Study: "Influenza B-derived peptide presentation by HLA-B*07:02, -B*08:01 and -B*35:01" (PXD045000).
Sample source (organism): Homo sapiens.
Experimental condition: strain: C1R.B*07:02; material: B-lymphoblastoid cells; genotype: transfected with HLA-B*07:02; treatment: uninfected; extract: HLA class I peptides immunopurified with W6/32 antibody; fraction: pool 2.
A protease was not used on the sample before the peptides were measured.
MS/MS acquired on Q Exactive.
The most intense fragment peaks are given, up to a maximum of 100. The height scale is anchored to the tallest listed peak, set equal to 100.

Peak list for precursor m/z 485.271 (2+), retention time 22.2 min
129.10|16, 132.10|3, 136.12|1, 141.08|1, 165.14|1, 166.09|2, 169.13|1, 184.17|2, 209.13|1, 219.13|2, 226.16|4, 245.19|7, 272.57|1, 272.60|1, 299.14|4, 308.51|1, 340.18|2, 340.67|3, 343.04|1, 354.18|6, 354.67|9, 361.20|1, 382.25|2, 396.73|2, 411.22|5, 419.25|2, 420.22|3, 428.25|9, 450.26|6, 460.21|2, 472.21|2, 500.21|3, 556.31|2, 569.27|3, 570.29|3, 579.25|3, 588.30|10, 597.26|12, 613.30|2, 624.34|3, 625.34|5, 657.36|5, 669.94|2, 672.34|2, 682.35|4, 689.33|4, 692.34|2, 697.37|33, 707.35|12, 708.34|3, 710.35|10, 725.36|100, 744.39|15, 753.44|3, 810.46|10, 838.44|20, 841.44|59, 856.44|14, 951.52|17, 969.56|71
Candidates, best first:
  KPSTSSHLL (99%)
Mods: none | Elemental formula: C42H72N12O14 | Calculated monoisotopic mass: 968.5291 Da | Intensity explained: 55% | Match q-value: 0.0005 | Species: Homo sapiens | Order not shown by the fragments: none
What each peak is:
* 132.10 = y1
* 245.19 = y2
* 382.25 = y3
* 556.31 = y5
* 657.36 = y6
* 744.39 = y7
* 841.44 = y8
* 226.16 = b2
* 588.30 = b6
* 725.36 = b7
* 838.44 = b8
* 209.13 = b2-NH3
* 570.29 = b6-H2O
* 707.35 = b7-H2O
* 354.18 = b7-H2O++
* 354.67 = b7-NH3++
* 697.37 = a7
* 460.21 = internal PSTSS